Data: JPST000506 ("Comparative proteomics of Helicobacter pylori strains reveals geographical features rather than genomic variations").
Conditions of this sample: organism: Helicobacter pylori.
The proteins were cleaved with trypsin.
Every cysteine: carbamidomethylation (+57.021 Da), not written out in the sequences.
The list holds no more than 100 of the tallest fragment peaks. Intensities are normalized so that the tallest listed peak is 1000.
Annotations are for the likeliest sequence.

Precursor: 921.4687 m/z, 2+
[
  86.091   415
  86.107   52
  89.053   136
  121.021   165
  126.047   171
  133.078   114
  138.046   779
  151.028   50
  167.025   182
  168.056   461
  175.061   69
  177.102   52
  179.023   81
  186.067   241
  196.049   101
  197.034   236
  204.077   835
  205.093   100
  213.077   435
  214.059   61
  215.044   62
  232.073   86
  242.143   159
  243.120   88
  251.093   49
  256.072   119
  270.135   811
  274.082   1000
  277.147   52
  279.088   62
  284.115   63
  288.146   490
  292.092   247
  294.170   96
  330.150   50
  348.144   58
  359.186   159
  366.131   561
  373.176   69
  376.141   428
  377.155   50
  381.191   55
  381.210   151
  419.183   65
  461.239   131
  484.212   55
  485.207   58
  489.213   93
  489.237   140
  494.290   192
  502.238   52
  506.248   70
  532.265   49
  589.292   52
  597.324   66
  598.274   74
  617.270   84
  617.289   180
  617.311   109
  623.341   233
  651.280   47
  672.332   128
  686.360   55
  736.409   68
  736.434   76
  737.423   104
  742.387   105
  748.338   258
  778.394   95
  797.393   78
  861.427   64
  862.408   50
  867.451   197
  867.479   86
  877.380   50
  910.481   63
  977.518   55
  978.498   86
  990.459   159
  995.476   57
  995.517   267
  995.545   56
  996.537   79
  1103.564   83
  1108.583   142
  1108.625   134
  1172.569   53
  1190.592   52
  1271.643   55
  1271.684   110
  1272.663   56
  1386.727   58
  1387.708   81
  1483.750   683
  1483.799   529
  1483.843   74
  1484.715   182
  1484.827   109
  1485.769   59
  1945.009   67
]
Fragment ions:
381.210 y3
494.290 y4
623.341 y5
736.434 y6
867.451 y7
995.517 y8
1108.625 y9
1271.684 y10
1483.750 y12
742.387 y12++
359.186 b4
977.518 y8-H2O
978.498 y8-NH3
Best candidate: SSIAPDYLQMIELSFK
Estimated confidence: 99%
Not ruled out: nothing close
Elemental formula: C84H132N18O26S
Explained intensity: 15%
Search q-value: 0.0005
Species: Helicobacter pylori
Measured neutral mass: 1840.923 Da